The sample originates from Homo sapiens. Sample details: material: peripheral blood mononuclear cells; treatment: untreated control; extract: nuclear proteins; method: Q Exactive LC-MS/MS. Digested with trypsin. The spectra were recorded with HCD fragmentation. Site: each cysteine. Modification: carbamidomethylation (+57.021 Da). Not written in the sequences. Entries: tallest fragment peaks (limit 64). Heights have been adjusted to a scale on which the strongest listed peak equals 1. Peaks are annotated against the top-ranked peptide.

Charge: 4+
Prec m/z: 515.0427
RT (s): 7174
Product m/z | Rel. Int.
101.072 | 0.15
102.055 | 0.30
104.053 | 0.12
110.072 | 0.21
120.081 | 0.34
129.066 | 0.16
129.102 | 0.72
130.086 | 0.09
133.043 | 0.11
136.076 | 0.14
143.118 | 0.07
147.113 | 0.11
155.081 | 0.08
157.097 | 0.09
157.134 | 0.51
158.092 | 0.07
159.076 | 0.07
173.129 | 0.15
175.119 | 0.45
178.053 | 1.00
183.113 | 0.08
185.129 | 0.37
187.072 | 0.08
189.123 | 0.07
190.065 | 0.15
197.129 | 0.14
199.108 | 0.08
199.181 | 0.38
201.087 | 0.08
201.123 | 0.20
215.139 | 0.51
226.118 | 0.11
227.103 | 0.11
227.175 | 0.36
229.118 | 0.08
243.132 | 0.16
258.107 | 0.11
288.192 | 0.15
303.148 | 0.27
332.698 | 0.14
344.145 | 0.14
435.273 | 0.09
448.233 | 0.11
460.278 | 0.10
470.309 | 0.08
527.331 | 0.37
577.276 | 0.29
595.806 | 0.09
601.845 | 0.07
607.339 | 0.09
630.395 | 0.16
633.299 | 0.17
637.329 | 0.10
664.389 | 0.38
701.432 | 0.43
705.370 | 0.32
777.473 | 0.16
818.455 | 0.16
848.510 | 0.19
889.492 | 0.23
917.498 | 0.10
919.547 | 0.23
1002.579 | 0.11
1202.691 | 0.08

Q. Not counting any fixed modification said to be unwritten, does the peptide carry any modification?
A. No modifications to list.

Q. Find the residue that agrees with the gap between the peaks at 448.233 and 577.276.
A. Subtraction gives 129.043, which matches the residue mass of glutamate (E) (129.043).

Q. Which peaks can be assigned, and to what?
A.
ion	m/z
y1	175.119
y3	448.233
y4	577.276
y5	705.370
y6	818.455
y7	889.492
y8	1002.579
y10	1202.691
y10++	601.845
b2	243.132
y1-NH3	158.092
a2	215.139
internal-EGA	258.107
imm E	102.055
imm C(cam)	133.043

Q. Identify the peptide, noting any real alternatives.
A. LEGAEINKSLLALKECIR
Posterior probability: 0.99